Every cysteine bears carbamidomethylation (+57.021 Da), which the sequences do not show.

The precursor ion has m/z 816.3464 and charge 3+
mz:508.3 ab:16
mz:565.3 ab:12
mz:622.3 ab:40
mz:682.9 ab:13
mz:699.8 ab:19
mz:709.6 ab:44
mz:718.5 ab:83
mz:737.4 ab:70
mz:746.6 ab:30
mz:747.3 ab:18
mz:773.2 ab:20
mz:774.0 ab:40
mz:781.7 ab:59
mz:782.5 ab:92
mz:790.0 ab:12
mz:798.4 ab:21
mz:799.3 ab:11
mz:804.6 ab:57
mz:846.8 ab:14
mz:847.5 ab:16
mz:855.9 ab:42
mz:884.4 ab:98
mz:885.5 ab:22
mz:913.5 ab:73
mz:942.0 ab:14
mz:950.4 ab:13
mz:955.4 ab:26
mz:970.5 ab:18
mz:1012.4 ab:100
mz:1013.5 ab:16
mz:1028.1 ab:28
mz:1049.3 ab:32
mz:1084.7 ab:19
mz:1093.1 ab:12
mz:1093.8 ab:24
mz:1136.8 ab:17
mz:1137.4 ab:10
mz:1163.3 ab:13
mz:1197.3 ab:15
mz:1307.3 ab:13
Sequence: CAAFKDDAAVNSGGAGAFDGGDMSR
Certainty: firm, 99%
Not ruled out: none
Modifications: only the fixed ones
Elemental formula: C99H151N31O38S2
Mass error: -4.2 ppm
Share of listed intensity explained: 68%
Cleavages seen: 13 of 24
Precursor neutral mass: 2446.017 Da
Residues the ladder does not order: C1-A9, N11-G14
Explained peaks:
  508.3 y4
  565.3 y5
  622.3 y6
  682.9 b14++
  699.8 y15++
  718.5 b15++
  737.4 y7
  746.6 b16++
  782.5 b17++
  855.9 b18++
  884.4 y8
  885.5 y8 M+1
  913.5 b19++
  942.0 b20++
  950.4 b9
  955.4 y9
  970.5 b21++
  1012.4 y10
  1013.5 y10 M+1
  1028.1 b22++
  1084.7 b23-H2O++
  1093.8 b23++
  1137.4 b24++

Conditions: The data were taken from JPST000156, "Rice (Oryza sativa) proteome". Organism: Oryza sativa. Conditions of this sample: material: undifferentiated cultured cells; extract: tryptic digest; fraction: IEF fraction 1. Enzyme: trypsin. Instrument | LTQ Orbitrap. MS2 resolution: low (0.5 m/z tolerance).